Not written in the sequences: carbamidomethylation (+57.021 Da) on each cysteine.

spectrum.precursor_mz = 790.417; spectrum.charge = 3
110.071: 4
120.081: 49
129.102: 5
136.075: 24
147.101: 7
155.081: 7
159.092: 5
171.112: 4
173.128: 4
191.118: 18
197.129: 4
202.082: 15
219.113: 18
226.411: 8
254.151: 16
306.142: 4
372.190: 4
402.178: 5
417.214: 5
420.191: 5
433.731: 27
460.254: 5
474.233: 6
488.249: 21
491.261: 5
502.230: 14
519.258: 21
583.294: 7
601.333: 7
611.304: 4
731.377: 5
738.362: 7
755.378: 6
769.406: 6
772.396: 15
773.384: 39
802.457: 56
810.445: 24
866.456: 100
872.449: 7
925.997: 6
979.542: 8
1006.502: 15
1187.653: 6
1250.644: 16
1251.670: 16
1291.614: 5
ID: FASNVPGVYAIGDVIPGPM[Oxidation]LAHK (confident)
Elemental formula: C109H169N27O30S | Theoretical neutral mass: 2368.2249 Da | Intensity explained: 79% | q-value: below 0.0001 | Source protein: Dihydrolipoyl dehydrogenase (LOC544237, Q8GT30) | Position in protein: 335-357 | Residues the ladder does not order: F1-A2, P6-V8, Y9-A10, G12-D13, G17-K23
Fragment annotation:
- imm H, 110.07
- imm F, 120.08
- y1-H2O, 129.10
- imm Y, 136.08
- int(PG), 155.08
- int(IG), 171.11
- a2, 191.12
- int(VP), 197.13
- int(SN), 202.08
- b2, 219.11
- int(VPG), 254.15
- b3, 306.14
- int(ASNV), 372.19
- b4-H2O, 402.18
- int(PGVY), 417.21
- b4, 420.19
- y8++, 433.73
- int(PGVYA), 488.25
- a5, 491.26
- b5-NH3, 502.23
- b5, 519.26
- int(PGPM[Oxidation]LA), 583.29
- int(PGVYAI), 601.33
- b8-NH3, 755.38
- y7, 769.41
- b8, 772.40
- y8-CH4SO, 802.46
- y8, 866.46
- y18++, 926.00
- y9, 979.54
- b10, 1006.50
- y12, 1250.64
- b13, 1291.61

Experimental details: Organism(s): Solanum lycopersicum. Sample details: strain: Micro-Tom; material: stamens from 10 mm floral buds. Proteolytic enzyme: trypsin. Instrument used: Q Exactive.